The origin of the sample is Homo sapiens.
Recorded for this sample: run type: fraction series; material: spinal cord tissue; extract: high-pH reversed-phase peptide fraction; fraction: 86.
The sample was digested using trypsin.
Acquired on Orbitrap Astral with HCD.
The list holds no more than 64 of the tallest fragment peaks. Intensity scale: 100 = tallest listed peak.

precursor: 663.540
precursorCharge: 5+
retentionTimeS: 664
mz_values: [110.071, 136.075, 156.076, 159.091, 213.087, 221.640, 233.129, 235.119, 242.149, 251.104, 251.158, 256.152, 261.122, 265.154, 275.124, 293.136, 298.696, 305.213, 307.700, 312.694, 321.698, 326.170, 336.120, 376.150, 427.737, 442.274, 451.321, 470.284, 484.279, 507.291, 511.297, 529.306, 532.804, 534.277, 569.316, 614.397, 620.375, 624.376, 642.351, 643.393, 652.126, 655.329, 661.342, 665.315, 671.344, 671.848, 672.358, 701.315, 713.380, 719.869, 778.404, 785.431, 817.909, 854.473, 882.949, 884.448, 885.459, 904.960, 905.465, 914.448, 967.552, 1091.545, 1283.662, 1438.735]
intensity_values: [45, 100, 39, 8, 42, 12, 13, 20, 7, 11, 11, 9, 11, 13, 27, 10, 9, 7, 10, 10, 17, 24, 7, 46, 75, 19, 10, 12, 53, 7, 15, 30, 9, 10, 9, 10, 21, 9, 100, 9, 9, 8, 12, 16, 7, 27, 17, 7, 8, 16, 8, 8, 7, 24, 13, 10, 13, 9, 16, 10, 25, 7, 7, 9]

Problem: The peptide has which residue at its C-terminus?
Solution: Histidine, symbol H.

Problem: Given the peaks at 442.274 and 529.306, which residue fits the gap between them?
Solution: They sit 87.032 apart, and that matches serine (S) (residue mass 87.032).

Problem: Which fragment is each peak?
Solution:
y1 +H	156.076
y2 +H	293.136
y3³⁺ +L	136.075
y4 +Q	534.277
y5 +M	665.315
y6 +I	778.404
y9 +NAQ	1091.545
y11²⁺ +HI	671.344
y12 +P	1438.735
y12²⁺	719.869
y16²⁺	904.960
b1 +(tmtpro)-H	442.274
b1²⁺	221.640
b2 +S	529.306
b2²⁺	265.154
b3²⁺ +L	321.698
b5 +PD	854.473
b5²⁺	427.737
b6 +L	967.552
b6²⁺	484.279
b7²⁺ +P	532.804
b9²⁺ +YD	671.848
y2-H2O	275.124
b2-H2O	511.297
b2-H2O²⁺	256.152
b3-H2O	624.376
b3-H2O²⁺	312.694
a3	614.397
PD internal	213.087
PY-CO internal	233.129
PH internal	235.119
QI internal	242.149
PY internal	261.122
LPD internal	326.170
DYG internal	336.120
PYD internal	376.150
PHINAQ internal	661.342
PDLPYD internal	701.315
Imm-H	110.071
intact tag	305.213
y16²⁺ iso1	905.465

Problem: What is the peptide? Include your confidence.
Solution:
1) (tmtpro)-HSLPDLPYDYGALEPHINAQIMQLHH	almost certain